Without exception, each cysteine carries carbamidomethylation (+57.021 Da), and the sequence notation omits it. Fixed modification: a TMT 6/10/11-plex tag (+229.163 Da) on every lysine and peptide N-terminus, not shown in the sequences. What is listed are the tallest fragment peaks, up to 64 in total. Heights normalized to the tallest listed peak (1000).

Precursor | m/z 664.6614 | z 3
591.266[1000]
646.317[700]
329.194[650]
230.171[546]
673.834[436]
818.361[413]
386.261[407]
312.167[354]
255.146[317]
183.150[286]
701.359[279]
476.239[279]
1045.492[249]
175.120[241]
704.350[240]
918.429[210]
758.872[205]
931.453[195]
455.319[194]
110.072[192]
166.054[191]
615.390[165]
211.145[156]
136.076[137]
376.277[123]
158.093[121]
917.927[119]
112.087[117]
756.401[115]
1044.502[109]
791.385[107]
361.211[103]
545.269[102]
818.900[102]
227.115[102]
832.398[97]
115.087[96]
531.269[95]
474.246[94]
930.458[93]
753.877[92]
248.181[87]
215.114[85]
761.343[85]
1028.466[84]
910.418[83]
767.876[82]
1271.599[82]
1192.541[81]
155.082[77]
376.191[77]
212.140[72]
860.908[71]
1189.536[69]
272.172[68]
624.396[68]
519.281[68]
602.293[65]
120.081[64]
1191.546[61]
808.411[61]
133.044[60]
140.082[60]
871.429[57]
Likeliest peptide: MDN[Deamidated]ISRNIGN[Deamidated]TSEGPR, 99%
Modifications: deamidation on N3 and deamidation on N10; Calculated monoisotopic mass: 1990.9581 Da; Error: +2.1 ppm; Matched intensity: 67%; Backbone bonds with an ion: 15 of 15; Protein match: Osteopetrosis-associated transmembrane protein 1 (Ostm1, Q8BGT0); Organism: Mus musculus; Measured neutral mass: 1990.962 Da
Annotated peaks: Imm-R-NH3 112.087 | internal GP 155.082 | y1-NH3+ 158.093 | y1+ 175.120 | tag ion 230.171 | y2-NH3+ 255.146 | y2+ 272.172 | y3-NH3+ 312.167 | y3+ 329.194 | b1+ 361.211 | b6++ 474.246 | b2+ 476.239 | b7++ 531.269 | y5+ 545.269 | b3+ 591.266 | y6+ 646.317 | b10++ 673.834 | y13++ 701.359 | b4+ 704.350 | y14++ 758.872 | y7+ 761.343 | b12++ 767.876 | b5+ 791.385 | y8+ 818.361 | b13++ 832.398 | b14++ 860.908 | b6-NH3+ 930.458 | y9+ 931.453 | y10-NH3+ 1028.466 | b7-NH3+ 1044.502 | y10+ 1045.492 | y12-NH3+ 1271.599

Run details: Taxon: Mus musculus. Sample conditions: strain: C57BL/6J; material: pancreatic islets.